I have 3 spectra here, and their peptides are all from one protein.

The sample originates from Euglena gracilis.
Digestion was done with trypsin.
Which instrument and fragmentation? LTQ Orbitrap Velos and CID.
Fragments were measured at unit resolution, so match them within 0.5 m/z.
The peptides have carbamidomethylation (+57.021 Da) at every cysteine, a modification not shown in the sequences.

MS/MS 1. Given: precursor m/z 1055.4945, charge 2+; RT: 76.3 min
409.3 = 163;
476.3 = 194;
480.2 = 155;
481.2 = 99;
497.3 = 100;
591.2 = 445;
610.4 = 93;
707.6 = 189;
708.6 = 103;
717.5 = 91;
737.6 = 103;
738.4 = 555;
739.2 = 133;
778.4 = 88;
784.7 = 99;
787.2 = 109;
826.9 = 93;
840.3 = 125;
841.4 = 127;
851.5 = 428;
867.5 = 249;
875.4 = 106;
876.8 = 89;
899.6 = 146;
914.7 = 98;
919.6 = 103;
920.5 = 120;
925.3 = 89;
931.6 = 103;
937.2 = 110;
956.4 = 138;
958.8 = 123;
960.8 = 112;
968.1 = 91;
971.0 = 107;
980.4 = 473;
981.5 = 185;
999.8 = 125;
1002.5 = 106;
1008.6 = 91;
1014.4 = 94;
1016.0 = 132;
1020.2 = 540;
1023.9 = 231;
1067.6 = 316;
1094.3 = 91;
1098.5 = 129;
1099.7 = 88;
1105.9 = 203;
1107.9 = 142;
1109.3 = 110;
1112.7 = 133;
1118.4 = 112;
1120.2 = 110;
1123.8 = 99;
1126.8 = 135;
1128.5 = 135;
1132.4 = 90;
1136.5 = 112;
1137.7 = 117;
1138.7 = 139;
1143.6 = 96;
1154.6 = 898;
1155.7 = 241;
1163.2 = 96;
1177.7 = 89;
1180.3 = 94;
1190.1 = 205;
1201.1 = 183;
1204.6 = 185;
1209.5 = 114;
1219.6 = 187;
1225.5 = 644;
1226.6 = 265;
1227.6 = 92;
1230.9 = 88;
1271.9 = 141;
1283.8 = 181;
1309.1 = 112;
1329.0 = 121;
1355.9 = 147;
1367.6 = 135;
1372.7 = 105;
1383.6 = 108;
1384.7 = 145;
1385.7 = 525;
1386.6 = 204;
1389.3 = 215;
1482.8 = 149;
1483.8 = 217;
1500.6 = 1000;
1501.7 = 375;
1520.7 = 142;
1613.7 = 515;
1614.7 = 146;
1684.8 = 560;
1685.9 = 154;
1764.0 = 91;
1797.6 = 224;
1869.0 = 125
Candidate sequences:
1) QIAIALDCASSELFDEGDR | 0.99
Assignments:
- 1500.6: y13
- 1154.6: y10
- 1225.5: y11
- 1684.8: y15
- 738.4: y6
- 1385.7: y12
- 1613.7: y14
- 980.4: y8
- 591.2: y5
- 851.5: y7
- 1501.7: y13 iso1
- 1067.6: y9
- 1226.6: y11 iso1
- 867.5: b8-H2O
- 1155.7: y10 iso1
- 1386.6: y12 iso1
- 476.3: y4
- 981.5: y8 iso1
- 409.3: b4-NH3
- 1685.9: y15 iso1
- 899.6: y16++
- 1614.7: y14 iso1
- 1112.7: b11-H2O
- 1869.0: y17
- 1136.5: y10-H2O
- 1372.7: b13
- 497.3: b5
- 610.4: b6
- 1764.0: b16

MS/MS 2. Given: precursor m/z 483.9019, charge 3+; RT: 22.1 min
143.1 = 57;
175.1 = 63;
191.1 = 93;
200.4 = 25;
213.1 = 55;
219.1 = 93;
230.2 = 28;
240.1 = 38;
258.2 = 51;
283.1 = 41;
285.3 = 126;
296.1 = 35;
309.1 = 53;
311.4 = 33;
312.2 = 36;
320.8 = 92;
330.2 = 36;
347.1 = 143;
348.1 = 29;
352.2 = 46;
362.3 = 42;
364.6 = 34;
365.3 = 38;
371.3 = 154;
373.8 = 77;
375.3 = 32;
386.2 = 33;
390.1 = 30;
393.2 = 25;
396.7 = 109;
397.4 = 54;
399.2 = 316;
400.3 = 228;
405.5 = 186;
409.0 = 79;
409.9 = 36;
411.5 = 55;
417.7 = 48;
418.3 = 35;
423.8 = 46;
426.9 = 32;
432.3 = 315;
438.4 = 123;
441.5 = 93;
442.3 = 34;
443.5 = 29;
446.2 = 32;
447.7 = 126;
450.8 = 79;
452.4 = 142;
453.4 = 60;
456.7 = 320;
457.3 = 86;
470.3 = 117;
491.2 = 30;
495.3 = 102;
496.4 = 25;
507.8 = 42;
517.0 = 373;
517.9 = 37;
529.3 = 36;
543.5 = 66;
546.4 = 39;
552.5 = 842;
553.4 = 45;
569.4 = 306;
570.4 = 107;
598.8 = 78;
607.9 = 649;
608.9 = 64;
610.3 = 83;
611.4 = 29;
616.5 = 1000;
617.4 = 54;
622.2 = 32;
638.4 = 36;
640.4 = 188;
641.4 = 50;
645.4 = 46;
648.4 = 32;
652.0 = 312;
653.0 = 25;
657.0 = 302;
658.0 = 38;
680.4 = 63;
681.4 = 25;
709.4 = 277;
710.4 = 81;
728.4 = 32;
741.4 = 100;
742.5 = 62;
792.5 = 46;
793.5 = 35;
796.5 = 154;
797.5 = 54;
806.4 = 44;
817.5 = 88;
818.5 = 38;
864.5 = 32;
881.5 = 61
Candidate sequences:
1) M(ox)AQAAGYTAVASHR | 0.99
Assignments:
- 616.5: y12++
- 552.5: y11++
- 517.0: y10++
- 399.2: y3
- 432.3: b9-H2O++
- 652.0: y13++
- 569.4: y5
- 709.4: b7
- 640.4: y6
- 371.3: y7++
- 347.1: b3
- 285.3: y5++
- 470.3: y4
- 396.7: b8-H2O++
- 570.4: y5 iso1
- 741.4: y7
- 441.5: b9++
- 191.1: a2
- 219.1: b2
- 320.8: y6++
- 710.4: b7 iso1
- 175.1: y1
- 742.5: y7 iso1
- 881.5: b9
- 641.4: y6 iso1
- 312.2: y2
- 529.3: b6-NH3
- 330.2: b3-NH3

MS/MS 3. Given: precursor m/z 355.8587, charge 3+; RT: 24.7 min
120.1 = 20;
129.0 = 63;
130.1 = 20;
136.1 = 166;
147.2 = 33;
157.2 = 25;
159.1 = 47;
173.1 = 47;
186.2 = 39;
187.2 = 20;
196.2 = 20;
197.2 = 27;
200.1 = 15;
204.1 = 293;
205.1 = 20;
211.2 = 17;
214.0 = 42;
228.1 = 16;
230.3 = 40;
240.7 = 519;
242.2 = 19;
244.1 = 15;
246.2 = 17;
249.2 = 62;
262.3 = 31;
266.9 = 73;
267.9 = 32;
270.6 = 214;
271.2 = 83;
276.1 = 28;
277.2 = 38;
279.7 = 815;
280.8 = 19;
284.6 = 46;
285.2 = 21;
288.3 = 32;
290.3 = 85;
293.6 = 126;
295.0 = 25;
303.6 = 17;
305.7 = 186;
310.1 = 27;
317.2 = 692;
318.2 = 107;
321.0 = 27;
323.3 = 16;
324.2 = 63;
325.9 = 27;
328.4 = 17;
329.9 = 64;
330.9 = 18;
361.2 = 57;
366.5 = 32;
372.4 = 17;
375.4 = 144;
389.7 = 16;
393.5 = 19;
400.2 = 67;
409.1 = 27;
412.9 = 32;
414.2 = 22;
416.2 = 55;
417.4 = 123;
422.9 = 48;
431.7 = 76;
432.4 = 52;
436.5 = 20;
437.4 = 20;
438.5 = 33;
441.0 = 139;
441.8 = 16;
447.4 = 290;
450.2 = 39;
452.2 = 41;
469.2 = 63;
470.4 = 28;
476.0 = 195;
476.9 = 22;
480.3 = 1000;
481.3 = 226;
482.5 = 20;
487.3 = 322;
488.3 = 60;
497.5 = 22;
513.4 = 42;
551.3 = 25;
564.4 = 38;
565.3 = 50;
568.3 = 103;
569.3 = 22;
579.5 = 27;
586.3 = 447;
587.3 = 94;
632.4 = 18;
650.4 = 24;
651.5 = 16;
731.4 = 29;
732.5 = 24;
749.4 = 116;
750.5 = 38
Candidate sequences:
1) DGDKAVYLGK | 0.99
Assignments:
- 480.3: y4
- 317.2: y3
- 240.7: y4++
- 586.3: b6
- 487.3: b5
- 204.1: y2
- 447.4: y8++
- 481.3: y4 iso1
- 476.0: y9++
- 136.1: imm. Y
- 375.4: b7++
- 293.6: b6++
- 749.4: b7
- 568.3: b6-H2O
- 587.3: b6 iso1
- 290.3: y5++
- 488.3: b5 iso1
- 416.2: b4
- 173.1: b2
- 186.2: y2-H2O
- 750.5: b7 iso1
- 147.2: y1
- 650.4: y6
- 569.3: b6-H2O iso1

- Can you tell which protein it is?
  phosphopyruvate hydratase (eno02, Q9LEK7).

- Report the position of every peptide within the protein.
  DGDKAVYLGK (53-62), QIAIALDCASSELFDEGDR (238-256), MAQAAGYTAVASHR (360-373).

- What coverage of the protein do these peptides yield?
  43/431 residues (10%).